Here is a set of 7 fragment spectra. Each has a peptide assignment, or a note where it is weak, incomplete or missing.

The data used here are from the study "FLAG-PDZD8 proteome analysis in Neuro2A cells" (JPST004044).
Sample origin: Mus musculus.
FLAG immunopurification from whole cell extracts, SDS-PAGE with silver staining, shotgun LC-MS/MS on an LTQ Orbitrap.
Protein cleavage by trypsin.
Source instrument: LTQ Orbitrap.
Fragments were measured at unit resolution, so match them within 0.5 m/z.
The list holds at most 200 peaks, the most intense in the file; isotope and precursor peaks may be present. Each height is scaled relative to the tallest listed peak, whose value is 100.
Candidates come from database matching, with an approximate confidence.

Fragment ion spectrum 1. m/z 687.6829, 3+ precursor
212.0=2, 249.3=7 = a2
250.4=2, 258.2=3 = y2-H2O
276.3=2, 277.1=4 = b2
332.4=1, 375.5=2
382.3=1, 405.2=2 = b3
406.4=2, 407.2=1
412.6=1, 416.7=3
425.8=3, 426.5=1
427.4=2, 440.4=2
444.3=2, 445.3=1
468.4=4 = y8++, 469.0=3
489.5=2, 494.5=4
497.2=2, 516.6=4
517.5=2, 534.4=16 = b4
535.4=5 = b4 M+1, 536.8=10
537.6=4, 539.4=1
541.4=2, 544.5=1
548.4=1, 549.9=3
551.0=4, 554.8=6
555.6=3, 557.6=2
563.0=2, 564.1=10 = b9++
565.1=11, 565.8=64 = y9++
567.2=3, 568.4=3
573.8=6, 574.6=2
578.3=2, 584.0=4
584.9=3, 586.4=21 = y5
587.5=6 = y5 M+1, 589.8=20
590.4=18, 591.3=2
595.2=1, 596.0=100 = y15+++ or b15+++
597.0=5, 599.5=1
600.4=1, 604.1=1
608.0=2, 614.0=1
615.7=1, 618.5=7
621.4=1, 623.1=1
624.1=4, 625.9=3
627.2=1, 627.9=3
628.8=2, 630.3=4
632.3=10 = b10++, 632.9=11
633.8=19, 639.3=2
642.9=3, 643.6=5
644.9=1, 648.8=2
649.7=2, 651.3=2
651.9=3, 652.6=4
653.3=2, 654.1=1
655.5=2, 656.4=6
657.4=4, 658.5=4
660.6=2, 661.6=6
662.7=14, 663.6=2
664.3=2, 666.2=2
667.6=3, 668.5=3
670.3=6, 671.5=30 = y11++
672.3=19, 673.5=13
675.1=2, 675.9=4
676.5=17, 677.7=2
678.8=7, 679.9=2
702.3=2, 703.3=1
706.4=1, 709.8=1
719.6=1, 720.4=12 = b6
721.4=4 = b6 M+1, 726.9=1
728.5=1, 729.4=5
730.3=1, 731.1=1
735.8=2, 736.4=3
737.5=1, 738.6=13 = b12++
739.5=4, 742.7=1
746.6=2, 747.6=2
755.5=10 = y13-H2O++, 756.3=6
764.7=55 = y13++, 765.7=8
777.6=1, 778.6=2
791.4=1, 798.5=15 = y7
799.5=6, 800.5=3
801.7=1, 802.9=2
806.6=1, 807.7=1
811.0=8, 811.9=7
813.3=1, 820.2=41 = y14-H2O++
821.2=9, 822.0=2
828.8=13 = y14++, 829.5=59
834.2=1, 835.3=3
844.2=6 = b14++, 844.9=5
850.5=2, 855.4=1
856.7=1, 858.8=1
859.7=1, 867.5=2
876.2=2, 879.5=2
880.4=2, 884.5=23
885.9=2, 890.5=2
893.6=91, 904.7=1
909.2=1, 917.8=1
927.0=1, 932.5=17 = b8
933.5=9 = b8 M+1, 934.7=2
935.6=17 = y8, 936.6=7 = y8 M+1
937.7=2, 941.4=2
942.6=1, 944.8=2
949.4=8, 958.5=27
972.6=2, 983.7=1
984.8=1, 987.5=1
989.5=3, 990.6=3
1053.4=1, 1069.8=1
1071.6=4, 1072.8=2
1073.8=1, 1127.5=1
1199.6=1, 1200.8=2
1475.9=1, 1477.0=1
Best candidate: YLKEGEPDH[Carbamidomethyl]HIVPNVEK
Confidence in the match: low, 50%
Also possible: YLKEGEPD[Carbamidomethyl]HHIVPNVEK (very low, 20%)
The peaks do not settle the modification site.

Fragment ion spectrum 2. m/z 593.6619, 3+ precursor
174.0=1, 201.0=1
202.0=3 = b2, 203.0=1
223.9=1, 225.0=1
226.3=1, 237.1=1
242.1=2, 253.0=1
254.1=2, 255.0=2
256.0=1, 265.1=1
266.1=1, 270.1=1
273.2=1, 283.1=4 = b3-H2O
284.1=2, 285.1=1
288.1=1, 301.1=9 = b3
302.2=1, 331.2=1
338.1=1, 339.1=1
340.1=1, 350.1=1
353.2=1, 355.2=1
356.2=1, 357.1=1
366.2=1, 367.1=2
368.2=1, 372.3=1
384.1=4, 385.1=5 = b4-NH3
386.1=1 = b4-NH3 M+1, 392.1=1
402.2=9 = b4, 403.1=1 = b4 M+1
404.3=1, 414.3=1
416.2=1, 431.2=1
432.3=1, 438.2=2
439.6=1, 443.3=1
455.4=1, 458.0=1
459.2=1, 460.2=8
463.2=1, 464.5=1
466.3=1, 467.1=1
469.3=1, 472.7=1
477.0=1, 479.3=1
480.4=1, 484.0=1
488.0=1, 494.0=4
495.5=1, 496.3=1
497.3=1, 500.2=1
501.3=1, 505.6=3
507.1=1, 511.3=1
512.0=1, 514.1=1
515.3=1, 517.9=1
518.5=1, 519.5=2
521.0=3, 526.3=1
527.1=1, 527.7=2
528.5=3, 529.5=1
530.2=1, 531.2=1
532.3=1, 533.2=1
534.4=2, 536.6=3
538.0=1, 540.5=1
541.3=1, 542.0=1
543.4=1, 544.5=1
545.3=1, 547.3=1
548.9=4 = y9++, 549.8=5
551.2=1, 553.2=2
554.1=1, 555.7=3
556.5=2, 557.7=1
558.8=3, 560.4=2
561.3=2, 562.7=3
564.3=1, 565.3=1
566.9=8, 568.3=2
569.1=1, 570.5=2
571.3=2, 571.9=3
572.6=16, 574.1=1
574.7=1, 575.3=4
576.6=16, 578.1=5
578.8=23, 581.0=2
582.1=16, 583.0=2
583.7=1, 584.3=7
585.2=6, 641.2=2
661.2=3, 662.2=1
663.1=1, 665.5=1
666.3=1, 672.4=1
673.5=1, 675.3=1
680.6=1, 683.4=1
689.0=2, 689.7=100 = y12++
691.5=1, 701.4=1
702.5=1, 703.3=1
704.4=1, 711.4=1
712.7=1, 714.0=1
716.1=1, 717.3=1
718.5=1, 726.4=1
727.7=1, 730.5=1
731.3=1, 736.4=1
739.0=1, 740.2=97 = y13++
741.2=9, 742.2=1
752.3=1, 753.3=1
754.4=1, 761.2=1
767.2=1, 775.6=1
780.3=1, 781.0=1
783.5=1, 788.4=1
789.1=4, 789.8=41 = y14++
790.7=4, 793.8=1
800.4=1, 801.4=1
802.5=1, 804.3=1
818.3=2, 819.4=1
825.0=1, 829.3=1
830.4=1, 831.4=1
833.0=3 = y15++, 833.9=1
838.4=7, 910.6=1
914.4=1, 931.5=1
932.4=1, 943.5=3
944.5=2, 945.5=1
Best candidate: NSVTPLASPEPTK[Carbamidomethyl]KPR
Confidence in the match: very low, 30%
Also possible: NSVTPLASPEPTKK[Carbamidomethyl]PR (very low, 25%); NSVTPLASPE[Carbamidomethyl]PTKKPR (very low, 15%)
The peaks do not settle the modification site.

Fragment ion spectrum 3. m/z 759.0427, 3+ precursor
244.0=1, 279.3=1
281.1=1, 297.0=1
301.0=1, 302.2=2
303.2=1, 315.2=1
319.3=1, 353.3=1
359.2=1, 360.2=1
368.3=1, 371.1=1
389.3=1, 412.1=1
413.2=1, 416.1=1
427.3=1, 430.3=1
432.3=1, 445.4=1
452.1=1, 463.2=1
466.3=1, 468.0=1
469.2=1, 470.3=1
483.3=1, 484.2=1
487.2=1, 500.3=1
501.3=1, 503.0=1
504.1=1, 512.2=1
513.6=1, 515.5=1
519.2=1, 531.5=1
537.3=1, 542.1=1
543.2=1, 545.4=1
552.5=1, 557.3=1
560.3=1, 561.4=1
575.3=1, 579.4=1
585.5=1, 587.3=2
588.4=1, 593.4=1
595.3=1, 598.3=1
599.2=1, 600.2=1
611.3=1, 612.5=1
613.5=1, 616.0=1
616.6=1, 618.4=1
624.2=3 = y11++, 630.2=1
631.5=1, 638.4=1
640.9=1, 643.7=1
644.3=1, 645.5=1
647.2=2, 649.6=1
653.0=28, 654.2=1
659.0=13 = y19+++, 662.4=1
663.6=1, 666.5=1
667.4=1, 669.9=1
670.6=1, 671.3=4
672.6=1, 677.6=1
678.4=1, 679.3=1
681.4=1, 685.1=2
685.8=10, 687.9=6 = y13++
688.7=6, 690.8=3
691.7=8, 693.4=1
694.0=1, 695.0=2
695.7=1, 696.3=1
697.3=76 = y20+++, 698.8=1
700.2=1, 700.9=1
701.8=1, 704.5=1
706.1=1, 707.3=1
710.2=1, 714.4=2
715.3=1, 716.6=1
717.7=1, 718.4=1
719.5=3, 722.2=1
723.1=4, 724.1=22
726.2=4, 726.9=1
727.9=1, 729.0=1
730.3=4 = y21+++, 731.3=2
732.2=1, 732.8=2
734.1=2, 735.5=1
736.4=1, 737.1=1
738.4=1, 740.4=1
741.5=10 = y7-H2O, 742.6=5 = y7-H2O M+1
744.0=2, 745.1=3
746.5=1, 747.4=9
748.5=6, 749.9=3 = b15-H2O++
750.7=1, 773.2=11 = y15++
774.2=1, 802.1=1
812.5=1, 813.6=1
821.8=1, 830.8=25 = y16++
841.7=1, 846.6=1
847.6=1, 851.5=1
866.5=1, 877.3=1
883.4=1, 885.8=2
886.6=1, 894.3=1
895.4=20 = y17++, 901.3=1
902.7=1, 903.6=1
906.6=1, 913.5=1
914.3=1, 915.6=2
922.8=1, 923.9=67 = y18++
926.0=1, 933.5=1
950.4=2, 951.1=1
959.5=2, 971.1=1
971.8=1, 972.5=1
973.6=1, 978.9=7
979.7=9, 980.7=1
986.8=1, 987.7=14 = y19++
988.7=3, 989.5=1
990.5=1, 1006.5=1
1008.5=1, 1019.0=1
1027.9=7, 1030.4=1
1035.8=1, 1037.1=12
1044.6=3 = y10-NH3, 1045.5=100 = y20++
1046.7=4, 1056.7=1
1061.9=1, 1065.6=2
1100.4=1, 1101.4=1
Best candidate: SVDQGEDVAAGK[Carbamidomethyl]QSSAKQEGVK
Confidence in the match: moderate, 70%

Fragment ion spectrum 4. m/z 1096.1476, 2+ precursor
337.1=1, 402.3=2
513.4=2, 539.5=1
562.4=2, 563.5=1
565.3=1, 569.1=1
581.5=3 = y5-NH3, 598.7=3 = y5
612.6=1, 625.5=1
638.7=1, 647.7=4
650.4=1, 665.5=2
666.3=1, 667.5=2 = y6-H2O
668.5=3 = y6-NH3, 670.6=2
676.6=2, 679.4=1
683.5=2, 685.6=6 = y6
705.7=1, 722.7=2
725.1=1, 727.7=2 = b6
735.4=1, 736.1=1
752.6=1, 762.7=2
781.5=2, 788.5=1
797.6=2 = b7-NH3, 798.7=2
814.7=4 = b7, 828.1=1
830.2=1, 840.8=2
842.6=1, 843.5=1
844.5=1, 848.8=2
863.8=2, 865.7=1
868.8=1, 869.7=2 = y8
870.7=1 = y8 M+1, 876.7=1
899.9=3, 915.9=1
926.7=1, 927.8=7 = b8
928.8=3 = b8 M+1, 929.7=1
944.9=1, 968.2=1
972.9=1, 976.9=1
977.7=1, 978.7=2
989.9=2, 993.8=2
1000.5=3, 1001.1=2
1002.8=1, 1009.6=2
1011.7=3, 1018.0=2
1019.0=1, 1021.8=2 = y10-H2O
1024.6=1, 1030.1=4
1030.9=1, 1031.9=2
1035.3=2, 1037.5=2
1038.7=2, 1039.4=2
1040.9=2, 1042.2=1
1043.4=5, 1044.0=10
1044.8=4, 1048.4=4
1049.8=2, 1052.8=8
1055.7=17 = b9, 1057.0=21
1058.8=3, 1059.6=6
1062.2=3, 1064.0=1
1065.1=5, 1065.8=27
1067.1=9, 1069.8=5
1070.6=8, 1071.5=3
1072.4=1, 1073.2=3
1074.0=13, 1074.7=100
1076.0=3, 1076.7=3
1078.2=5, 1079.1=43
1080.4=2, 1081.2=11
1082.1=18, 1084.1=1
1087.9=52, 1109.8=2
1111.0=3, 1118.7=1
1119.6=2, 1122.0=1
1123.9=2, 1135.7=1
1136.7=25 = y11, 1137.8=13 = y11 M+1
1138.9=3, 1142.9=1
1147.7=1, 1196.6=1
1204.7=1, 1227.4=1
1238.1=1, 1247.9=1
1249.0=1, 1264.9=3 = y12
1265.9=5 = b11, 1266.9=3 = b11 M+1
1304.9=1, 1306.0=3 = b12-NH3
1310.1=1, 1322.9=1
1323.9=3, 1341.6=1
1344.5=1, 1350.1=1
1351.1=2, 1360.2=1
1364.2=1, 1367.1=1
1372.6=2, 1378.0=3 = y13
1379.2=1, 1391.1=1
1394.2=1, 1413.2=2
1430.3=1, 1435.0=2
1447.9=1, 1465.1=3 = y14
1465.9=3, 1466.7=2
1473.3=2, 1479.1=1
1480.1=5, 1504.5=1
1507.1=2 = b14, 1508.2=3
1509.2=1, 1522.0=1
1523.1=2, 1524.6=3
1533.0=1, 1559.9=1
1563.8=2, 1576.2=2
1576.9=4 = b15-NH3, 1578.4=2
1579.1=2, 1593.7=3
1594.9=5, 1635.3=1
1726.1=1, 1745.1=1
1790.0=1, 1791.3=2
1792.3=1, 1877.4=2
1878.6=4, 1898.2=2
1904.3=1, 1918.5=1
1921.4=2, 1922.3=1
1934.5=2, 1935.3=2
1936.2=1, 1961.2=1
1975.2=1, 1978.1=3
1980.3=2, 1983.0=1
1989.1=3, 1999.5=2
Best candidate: [Carbamidomethyl]-RTPTTLSIKPLGAISPVLNR
Confidence in the match: moderate, 80%

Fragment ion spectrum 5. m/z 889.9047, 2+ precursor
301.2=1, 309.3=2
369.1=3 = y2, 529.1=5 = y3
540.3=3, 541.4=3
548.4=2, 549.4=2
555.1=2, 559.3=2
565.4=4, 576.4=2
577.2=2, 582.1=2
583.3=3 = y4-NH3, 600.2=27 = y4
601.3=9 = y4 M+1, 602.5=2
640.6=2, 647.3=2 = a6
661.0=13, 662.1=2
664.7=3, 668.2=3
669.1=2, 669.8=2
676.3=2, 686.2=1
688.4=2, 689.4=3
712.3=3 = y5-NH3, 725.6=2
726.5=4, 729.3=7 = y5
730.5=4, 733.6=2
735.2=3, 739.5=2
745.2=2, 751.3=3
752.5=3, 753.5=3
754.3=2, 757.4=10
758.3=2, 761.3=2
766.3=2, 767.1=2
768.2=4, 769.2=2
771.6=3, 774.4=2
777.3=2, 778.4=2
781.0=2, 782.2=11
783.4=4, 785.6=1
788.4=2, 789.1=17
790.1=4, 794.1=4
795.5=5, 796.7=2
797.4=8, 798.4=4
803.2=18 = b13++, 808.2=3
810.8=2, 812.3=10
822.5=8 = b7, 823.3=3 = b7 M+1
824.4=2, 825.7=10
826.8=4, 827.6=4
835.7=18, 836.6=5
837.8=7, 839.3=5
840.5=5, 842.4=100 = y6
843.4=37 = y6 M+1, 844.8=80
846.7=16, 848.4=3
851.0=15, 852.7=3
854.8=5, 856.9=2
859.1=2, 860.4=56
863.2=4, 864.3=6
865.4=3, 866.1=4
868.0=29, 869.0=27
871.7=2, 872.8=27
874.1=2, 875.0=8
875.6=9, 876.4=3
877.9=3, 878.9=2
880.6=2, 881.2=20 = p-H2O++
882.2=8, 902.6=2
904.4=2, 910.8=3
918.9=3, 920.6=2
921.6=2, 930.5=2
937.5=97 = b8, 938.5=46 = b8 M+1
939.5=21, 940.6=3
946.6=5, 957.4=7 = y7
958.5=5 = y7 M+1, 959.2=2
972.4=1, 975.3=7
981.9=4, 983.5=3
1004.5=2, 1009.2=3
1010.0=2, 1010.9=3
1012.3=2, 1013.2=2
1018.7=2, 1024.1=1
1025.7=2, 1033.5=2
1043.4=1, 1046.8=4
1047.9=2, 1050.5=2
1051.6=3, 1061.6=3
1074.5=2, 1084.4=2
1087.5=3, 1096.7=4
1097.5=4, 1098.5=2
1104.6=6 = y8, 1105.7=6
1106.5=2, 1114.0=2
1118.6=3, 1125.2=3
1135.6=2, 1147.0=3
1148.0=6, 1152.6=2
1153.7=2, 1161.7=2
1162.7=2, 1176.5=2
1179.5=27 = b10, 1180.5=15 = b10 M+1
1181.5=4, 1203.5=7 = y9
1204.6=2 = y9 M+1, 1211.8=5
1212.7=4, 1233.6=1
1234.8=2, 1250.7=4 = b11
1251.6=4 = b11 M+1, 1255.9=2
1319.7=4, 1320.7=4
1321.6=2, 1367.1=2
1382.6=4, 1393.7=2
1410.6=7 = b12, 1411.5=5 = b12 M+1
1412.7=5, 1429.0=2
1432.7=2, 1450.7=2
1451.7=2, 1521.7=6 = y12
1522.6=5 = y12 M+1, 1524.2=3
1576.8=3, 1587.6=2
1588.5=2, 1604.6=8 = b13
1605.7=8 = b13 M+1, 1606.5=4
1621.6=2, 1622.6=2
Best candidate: TRASC[Carbamidomethyl]VFDIEAC[Carbamidomethyl]H[Carbamidomethyl]R
Confidence in the match: high, 90%

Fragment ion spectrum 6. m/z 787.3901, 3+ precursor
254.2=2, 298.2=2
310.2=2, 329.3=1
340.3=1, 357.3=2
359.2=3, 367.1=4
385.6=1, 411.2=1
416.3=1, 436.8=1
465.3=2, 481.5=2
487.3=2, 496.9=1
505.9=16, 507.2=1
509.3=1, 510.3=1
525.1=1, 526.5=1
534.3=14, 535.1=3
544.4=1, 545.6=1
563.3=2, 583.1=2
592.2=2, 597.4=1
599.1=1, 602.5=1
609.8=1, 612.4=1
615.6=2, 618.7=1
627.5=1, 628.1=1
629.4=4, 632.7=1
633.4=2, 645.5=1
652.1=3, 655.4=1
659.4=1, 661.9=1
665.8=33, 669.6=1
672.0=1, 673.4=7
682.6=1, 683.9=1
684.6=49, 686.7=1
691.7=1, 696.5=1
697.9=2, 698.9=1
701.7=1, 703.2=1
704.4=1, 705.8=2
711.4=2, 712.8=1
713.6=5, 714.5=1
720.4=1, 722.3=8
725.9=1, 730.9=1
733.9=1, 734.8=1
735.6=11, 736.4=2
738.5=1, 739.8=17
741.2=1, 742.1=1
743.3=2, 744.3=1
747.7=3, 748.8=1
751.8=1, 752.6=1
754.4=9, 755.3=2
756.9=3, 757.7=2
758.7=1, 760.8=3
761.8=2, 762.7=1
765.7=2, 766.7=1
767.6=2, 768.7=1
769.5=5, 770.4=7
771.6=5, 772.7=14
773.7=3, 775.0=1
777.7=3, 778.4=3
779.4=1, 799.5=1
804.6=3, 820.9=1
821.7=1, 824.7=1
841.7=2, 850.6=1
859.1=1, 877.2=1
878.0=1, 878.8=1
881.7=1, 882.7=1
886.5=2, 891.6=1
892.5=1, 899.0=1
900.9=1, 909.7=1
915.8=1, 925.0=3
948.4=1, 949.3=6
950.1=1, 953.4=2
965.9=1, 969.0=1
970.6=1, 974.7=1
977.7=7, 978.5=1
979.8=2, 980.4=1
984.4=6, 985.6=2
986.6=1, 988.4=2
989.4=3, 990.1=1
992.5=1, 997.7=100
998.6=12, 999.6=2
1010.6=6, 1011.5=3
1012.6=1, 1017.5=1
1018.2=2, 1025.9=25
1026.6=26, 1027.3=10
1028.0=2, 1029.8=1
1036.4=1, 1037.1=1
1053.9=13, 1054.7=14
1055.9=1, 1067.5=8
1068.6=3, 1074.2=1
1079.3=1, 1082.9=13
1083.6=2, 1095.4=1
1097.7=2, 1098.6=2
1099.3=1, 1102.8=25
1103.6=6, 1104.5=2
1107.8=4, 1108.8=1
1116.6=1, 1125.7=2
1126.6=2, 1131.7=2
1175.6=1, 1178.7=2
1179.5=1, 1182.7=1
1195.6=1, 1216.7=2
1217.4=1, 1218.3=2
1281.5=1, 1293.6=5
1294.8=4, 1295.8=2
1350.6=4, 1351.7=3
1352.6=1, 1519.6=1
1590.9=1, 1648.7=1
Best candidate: not identified

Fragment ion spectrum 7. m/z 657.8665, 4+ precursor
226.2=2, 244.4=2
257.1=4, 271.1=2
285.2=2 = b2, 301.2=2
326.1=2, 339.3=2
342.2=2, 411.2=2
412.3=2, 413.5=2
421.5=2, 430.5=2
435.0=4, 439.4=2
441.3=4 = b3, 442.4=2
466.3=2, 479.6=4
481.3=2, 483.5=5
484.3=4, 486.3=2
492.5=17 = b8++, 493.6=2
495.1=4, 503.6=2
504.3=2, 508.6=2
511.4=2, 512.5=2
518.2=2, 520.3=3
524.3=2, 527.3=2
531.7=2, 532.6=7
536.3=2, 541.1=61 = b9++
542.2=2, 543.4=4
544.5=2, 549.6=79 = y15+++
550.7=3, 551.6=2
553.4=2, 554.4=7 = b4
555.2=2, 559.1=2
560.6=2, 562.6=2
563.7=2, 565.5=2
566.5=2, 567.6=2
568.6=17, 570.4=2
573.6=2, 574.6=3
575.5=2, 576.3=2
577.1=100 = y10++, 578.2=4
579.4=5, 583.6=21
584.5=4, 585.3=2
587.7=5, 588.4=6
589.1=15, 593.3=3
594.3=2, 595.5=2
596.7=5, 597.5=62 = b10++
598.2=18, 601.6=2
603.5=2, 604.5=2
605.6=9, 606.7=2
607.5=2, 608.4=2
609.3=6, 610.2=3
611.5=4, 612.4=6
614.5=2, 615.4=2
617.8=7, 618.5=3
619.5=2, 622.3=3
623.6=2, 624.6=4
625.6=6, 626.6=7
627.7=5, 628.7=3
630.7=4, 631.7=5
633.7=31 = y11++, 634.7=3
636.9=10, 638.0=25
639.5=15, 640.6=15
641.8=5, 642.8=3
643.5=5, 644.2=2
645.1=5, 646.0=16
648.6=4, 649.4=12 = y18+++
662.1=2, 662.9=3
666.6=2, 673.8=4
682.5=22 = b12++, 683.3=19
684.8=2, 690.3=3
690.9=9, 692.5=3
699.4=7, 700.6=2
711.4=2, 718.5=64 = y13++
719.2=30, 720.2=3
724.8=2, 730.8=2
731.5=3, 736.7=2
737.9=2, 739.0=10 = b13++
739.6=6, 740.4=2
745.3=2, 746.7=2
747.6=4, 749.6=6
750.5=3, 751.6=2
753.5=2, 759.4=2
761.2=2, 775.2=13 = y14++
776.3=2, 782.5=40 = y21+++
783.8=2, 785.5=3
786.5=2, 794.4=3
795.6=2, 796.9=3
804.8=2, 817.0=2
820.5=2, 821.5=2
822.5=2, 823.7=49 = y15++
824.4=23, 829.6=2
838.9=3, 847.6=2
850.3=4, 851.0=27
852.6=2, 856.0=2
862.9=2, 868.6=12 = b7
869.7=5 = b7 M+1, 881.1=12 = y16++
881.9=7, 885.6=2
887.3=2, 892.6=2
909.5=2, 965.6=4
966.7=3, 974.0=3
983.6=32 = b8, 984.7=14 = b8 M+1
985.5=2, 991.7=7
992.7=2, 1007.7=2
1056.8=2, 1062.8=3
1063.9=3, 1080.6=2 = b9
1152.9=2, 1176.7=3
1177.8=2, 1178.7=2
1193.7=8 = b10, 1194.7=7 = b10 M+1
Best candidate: [Carbamidomethyl]-NLRLEGQDPLLGLPPRVEIEANK
Confidence in the match: moderate, 65%